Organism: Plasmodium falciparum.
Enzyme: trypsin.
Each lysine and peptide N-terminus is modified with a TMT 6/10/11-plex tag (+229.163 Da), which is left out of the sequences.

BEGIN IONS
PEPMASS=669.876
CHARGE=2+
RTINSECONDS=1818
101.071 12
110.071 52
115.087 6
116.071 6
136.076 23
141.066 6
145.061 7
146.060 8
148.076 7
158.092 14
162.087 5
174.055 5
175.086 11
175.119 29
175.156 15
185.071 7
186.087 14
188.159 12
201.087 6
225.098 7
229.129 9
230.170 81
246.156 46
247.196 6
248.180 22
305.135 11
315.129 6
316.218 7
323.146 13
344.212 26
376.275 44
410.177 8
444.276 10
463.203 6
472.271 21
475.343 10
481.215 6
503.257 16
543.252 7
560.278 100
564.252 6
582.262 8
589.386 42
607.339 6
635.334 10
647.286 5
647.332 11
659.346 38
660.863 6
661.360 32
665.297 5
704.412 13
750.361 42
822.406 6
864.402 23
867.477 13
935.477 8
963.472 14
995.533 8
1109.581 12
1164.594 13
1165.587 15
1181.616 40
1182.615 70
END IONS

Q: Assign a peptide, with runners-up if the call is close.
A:
* NQYDNVK - very high, 99%

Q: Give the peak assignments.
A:
101.071  imm. Q
136.076  imm. Y
230.170  tag ion
316.218  a1
344.212  b1
376.275  y1
444.276  a2
472.271  b2
475.343  y2
589.386  y3
607.339  a3
635.334  b3
660.863  precursor-H2O^2+
661.360  precursor-NH3^2+
704.412  y4
750.361  b4
864.402  b5
867.477  y5
935.477  a6
963.472  b6
995.533  y6

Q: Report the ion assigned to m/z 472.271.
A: m/z 472.271 is due to b2, that is, the first 2 residues (NQ), charge 1+.

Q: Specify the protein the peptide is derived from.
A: Signal recognition particle subunit SRP72, putative (PF3D7_1136400, Q8II00), residues 391 to 397.